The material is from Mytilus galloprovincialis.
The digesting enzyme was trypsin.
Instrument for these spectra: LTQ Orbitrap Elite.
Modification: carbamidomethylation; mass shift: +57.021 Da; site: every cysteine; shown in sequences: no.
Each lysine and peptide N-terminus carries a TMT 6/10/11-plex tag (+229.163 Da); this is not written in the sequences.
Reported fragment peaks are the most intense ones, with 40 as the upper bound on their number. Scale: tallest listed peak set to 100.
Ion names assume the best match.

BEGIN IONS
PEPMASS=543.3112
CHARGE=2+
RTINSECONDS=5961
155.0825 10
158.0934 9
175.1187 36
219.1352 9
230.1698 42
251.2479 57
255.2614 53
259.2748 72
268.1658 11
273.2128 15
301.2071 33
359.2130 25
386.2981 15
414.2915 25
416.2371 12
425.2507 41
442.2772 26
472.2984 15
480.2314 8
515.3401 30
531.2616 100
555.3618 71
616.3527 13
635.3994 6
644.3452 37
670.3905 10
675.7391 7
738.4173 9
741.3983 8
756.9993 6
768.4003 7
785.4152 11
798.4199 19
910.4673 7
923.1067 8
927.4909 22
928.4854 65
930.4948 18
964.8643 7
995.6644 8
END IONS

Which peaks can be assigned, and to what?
{"y1": 175.1187, "y4": 442.2772, "y5": 555.3618, "y6": 670.3905, "y7": 785.4152, "b1": 301.2071, "b2": 416.2371, "b3": 531.2616, "b4": 644.3452, "b5": 741.3983, "b6": 798.4199, "y1-NH3": 158.0934, "y4-NH3": 425.2507, "a1": 273.2128, "a4": 616.3527, "int PG": 155.0825, "int IPG": 268.1658, "cleaved tag": 230.1698}

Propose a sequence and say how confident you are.
- ADDIPGLR (99%)